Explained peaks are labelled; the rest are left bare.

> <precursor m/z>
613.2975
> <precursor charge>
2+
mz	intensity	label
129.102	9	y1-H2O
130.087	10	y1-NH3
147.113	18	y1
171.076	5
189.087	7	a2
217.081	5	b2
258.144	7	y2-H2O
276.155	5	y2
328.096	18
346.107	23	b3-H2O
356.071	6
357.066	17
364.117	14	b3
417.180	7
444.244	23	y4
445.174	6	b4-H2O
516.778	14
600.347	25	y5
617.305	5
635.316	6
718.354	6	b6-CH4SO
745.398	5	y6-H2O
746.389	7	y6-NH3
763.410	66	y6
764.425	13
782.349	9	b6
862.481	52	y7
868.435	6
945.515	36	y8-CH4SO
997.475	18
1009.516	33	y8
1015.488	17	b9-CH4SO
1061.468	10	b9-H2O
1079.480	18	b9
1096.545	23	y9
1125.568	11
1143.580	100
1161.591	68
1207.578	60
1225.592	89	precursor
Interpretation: ESM[Oxidation]VYRPAEK (99%)
Chemical formula: C52H84N14O18S; Precursor error: -0.3 ppm; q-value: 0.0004; Order taken from the database: P7-A8

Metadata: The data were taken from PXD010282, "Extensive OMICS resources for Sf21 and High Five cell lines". The study covers Spodoptera frugiperda and Trichoplusia ni. Sample details: strain: High Five; material: cells; extract: tryptic peptides, high pH reversed-phase prefractionated; method: MaxQuant Andromeda peak list, HCD FTMS. The proteins underwent trypsin digestion. Charge deconvolution was applied to those fragments whose charge was readable.